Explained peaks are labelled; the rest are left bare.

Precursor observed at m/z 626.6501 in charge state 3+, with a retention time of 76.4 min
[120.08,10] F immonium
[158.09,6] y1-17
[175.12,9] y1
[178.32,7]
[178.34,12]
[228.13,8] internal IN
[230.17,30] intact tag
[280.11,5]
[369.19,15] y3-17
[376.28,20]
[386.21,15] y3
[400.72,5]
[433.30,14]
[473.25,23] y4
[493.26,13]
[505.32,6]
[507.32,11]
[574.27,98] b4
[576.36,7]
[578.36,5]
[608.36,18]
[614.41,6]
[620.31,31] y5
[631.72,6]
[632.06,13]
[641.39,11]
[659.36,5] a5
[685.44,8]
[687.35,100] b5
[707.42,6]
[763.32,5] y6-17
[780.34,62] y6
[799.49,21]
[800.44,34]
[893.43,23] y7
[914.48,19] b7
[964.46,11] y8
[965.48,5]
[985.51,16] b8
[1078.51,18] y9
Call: [TMT6plex]-DGGDIINALC[Carbamidomethyl]FSPNR
Confidence in the match: 99%
Mods: a TMT 6/10/11-plex tag on the N-terminus and carbamidomethylation on C10 | Elemental formula: C77[13C]4H129N22[15N]O26S | Precursor error: -1.0 ppm | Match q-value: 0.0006 | Protein match: Small ribosomal subunit protein RACK1 (RACK1, P63244) | Species: Homo sapiens | Peptide ends: one end was not made by the enzyme | Order not fixed by the main ion series: D1-D4, P13-N14

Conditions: Source organism: Homo sapiens. Sample conditions: material: cultured cells. Digested with trypsin. Setup: Orbitrap Fusion Lumos, HCD.